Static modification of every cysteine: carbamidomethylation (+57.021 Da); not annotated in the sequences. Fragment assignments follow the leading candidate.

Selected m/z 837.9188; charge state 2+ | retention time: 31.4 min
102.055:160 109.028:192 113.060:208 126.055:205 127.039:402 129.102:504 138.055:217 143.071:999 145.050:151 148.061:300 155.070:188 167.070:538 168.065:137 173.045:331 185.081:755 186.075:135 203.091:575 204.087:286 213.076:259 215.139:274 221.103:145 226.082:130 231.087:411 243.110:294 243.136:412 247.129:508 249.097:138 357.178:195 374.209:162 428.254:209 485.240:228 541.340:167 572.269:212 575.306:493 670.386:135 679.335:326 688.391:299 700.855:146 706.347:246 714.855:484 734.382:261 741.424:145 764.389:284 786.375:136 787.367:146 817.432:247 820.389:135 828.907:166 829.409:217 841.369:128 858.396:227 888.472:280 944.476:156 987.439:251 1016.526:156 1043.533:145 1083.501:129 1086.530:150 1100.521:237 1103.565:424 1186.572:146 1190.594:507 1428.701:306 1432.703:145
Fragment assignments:
ion	m/z
E immonium	102.06
y1	148.06
a2	215.14
NQ internal	243.11
b2	243.14
y2	247.13
b3	357.18
KEAV internal	428.25
b4	485.24
b5	572.27
y5	575.31
y6-H2O	670.39
b12(2+)	679.34
y6	688.39
b13-NH3(2+)	706.35
b13(2+)	714.86
b14(2+)	764.39
b7	787.37
y7	817.43
prec-H2O(2+)	828.91
prec-NH3(2+)	829.41
b8-NH3	841.37
b8	858.40
y8	888.47
b9	987.44
y9	1016.53
b10-NH3	1083.50
y10-NH3	1086.53
b10	1100.52
y10	1103.57
y11	1190.59
b13	1428.70
y13	1432.70
Suggested sequence: LENQSSQAELKEAVE
Confidence in the match: 99%
Modifications: none
Elemental formula: C69H115N19O29
Theoretical neutral mass: 1673.8108 Da
Explained intensity: 51%
Bond coverage: 12 of 14
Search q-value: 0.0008
Protein match: Chromogranin-A (CHGA, P10645)
Position in protein: 108-122
Taxon: Homo sapiens

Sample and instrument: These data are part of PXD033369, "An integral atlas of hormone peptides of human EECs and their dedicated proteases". The material is from Homo sapiens. Conditions of this sample: genotype: wild type. No protease digestion was performed before the peptides were measured. Spectra were acquired on Orbitrap Exploris 480.